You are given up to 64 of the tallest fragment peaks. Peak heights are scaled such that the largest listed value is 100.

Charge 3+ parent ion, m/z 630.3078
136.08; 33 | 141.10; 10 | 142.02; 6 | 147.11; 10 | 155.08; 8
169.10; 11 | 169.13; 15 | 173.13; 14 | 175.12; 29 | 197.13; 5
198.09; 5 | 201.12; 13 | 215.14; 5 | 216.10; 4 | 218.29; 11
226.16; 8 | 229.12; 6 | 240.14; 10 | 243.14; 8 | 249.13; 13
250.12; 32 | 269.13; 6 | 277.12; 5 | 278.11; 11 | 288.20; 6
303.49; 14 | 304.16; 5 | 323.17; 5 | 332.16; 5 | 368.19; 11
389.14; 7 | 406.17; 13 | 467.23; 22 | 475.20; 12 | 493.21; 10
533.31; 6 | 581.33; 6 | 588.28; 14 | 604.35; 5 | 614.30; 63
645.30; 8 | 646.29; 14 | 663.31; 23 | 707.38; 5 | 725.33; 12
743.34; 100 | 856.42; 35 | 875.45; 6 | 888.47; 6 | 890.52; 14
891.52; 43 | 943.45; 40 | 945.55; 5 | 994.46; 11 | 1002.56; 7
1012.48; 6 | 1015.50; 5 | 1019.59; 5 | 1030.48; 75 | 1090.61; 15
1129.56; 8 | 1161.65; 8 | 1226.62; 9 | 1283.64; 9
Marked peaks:
136.08: Imm-Y
155.08: int. GP
169.13: int. PV-CO
173.13: int. SI-CO
175.12: y1
197.13: int. PV
198.09: int. QS-H2O
201.12: int. SI
215.14: int. LE-CO
216.10: int. QS
243.14: int. LE
249.13: int. EF-CO
250.12: a2
277.12: int. EF
278.11: b2
304.16: y2
389.14: b3-NH3
406.17: b3
467.23: y3
475.20: b4-H2O
493.21: b4
588.28: b5-H2O
614.30: y4
645.30: b6-H2O
646.29: b6-NH3
663.31: b6
725.33: y5-H2O
743.34: y5
856.42: y6
943.45: y7
1012.48: y8-H2O
1030.48: y8
1129.56: y9
1283.64: y11
Match: NYQSIGPVSSLEFYER, probability 99%
Mods: none | Molecular formula: C85H125N21O28 | Calculated mass: 1887.9003 Da | Precursor mass error: +0.7 ppm | Share of listed intensity explained: 71% | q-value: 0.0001 | Source protein: Bleomycin hydrolase (Dmel\CG1440, X2JEJ0) | Residues: 338-353 | Protein's organism: Drosophila melanogaster | Observed mass: 1887.902 Da | Order not fixed by the main ion series: N1-Y2

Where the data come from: The sample originates from Drosophila melanogaster. The study examines how synthetic foldamers that mimic double-stranded DNA affect the chromatin-bound proteome, with a focus on interference with the origin recognition complex. Drosophila cells were grown with 10 µM foldamer or without foldamer for 48 h, then separated into subcellular fractions for proteomic comparison. Cells were separated with a subcellular protein fractionation kit with an adapted MNase step, then digested by iST with SP3. Peptides were run on nanoLC C18 with a 50-min gradient and DDA on a Q Exactive HF or Orbitrap Exploris 480. Recorded for this sample: material: cultured cells; medium: Schneider's Drosophila medium; time: 48 h. The protease used was trypsin. Mass spectrometer: Q Exactive HF. Fragmentation method: HCD.